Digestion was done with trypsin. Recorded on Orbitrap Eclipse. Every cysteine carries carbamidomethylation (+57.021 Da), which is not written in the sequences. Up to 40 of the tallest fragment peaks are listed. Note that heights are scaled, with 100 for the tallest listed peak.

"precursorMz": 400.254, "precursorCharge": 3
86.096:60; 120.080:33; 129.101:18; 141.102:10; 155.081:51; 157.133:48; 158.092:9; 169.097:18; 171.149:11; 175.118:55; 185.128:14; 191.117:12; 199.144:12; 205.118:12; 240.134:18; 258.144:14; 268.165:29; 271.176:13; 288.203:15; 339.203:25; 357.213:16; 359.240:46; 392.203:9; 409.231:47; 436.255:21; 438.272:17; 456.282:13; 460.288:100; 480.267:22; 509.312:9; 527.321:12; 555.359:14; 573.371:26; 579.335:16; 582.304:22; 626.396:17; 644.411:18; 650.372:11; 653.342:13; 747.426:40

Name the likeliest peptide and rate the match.
EKVVVALTAIR
ID confidence: secure, 99%

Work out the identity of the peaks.
86.10 Imm-L/I | 158.09 y1-NH3 | 171.15 internal VV-CO | 175.12 y1 | 199.14 internal VV | 240.13 b2-H2O | 258.14 b2 | 271.18 y2-NH3 | 288.20 y2 | 339.20 b3-H2O | 357.21 b3 | 359.24 y3 | 438.27 b4-H2O | 456.28 b4 | 460.29 y4 | 555.36 b5 | 573.37 y5 | 626.40 b6 | 644.41 y6
Likely also present: ALPGIPAVAPHR, 3+, precursor 400.24. Ions: 185.13 b2 | 409.23 y3 | 480.27 y4 | 579.34 y5 | 650.37 y6 | 747.43 y7